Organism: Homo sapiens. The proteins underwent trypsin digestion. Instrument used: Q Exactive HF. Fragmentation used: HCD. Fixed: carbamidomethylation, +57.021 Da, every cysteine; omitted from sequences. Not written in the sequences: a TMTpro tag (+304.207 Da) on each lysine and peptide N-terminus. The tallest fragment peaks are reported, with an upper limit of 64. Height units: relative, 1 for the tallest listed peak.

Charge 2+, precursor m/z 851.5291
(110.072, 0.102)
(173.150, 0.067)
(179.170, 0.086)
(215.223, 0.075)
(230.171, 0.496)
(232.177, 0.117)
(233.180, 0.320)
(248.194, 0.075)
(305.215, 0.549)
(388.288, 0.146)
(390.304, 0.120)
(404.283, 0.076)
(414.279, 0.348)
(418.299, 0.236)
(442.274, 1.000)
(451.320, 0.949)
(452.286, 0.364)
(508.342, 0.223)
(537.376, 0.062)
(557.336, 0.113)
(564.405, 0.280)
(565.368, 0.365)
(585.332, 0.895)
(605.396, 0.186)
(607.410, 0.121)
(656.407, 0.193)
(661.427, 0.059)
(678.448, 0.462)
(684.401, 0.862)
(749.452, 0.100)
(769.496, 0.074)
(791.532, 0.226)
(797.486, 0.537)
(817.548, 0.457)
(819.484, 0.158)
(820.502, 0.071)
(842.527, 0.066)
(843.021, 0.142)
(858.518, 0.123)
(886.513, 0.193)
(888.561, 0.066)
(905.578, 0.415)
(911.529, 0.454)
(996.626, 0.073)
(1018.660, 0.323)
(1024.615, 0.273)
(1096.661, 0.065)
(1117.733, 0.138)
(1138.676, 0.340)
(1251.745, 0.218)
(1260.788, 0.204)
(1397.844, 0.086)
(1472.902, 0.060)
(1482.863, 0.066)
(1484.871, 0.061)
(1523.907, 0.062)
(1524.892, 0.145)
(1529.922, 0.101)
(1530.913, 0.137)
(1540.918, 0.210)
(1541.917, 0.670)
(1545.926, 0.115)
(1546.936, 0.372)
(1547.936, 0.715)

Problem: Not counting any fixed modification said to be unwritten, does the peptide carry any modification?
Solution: Yes. Modification entry: methylation on E2.

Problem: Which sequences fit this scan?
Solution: HE[Methyl]VININLK
Assignment confidence: 90%

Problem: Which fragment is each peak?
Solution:
110.072 imm(H)
305.215 cleaved tag
414.279 a1
442.274 b1
451.320 y1
557.336 a2
564.405 y2
585.332 b2
656.407 a3
661.427 y3-NH3
678.448 y3
684.401 b3
769.496 a4
791.532 y4
797.486 b4
842.527 prec-H2O²⁺
843.021 prec-NH3²⁺
905.578 y5
911.529 b5
1018.660 y6
1024.615 b6
1117.733 y7
1251.745 b8
1260.788 y8

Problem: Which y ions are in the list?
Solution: y1, y2, y3, y4, y5, y6, y7 and y8.

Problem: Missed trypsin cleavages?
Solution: No missed cleavages.

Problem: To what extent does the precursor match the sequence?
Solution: The calculated value is m/z 851.5290, and the resulting error is +0.1 ppm.